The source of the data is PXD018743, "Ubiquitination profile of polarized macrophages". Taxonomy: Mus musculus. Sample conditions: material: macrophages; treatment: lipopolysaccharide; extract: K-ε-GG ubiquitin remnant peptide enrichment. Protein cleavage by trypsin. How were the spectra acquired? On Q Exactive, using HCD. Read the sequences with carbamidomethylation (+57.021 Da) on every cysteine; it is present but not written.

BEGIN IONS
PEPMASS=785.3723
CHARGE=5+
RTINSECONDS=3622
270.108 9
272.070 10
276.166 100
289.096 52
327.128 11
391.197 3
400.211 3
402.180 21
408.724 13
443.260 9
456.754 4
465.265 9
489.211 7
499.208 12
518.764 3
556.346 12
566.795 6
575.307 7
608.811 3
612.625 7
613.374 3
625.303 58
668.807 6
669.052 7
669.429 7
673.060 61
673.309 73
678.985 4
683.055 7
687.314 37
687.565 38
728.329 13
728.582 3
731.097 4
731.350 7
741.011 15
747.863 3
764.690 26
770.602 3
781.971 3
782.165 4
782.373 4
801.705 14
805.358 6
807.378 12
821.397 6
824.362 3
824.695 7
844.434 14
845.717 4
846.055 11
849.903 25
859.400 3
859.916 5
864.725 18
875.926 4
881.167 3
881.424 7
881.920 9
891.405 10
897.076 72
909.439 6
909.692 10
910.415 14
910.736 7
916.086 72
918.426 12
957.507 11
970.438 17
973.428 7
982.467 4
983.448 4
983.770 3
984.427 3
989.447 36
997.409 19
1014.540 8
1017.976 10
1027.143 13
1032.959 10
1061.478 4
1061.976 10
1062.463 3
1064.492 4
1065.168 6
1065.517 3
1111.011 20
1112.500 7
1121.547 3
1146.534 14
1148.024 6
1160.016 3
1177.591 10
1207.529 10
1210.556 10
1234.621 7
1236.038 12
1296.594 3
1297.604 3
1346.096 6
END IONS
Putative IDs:
1) CQLSK(+114.04)LLGYGPGDQAGEAQHGFLLRDPCDHPDTR (99%)
PTMs: a diglycine remnant of ubiquitin on K5
Monoisotopic mass: 3921.8275 Da
Observed mass: 3921.825 Da
Identified fragments:
276.17 y2
916.09 y25+++
897.08 y24+++
625.30 y5
289.10 b2
989.45 y27+++
764.69 y20+++
849.90 y14++
402.18 b3
1111.01 y19++
997.41 y8
864.73 y23+++
970.44 y26+++
741.01 y19+++
1146.53 y20++
844.43 b6
1027.14 y28+++
499.21 y8++
807.38 y21+++
556.35 LSK(+114.04)L internal
918.43 y15++
957.51 b7
327.13 GPGD internal
1017.98 y17++
272.07 b2-NH3
1177.59 b9
1210.56 y21++
443.26 LSK(+114.04) internal
270.11 PGD internal
1014.54 b8
612.63 y15+++
1234.62 b10
731.35 b5
489.21 b4
821.40 y13++
909.44 y15-H2O++
782.17 prec-NH3^5 isotope
678.99 y17+++
982.47 y16++
845.72 y22+++
781.97 prec-NH3^5
747.86 y12++
608.81 b10-H2O++
1296.59 y23++
391.20 y3